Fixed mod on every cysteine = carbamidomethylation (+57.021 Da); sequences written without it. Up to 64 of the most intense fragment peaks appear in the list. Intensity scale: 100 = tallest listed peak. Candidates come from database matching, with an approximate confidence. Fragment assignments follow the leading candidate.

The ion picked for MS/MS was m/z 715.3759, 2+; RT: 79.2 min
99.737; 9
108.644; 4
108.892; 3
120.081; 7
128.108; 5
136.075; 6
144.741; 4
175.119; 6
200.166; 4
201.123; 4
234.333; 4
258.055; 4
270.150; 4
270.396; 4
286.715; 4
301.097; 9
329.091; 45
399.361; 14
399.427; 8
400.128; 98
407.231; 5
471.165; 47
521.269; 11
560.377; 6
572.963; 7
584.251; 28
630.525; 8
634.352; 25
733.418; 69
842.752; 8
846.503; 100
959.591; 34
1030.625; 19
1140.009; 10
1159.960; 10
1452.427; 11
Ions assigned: 175.119 y1; 521.269 y5; 634.352 y6; 733.418 y7; 846.503 y8; 959.591 y9; 1030.625 y10; 258.055 b2; 329.091 b3; 400.128 b4; 471.165 b5; 584.251 b6; 301.097 a3
Match: CN(-nh3)AAAIIVITTSGR (75%); else none of these (25%)

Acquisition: Sample from Schistosoma mansoni. Proteolysis: trypsin. The instrument was Q Exactive HF.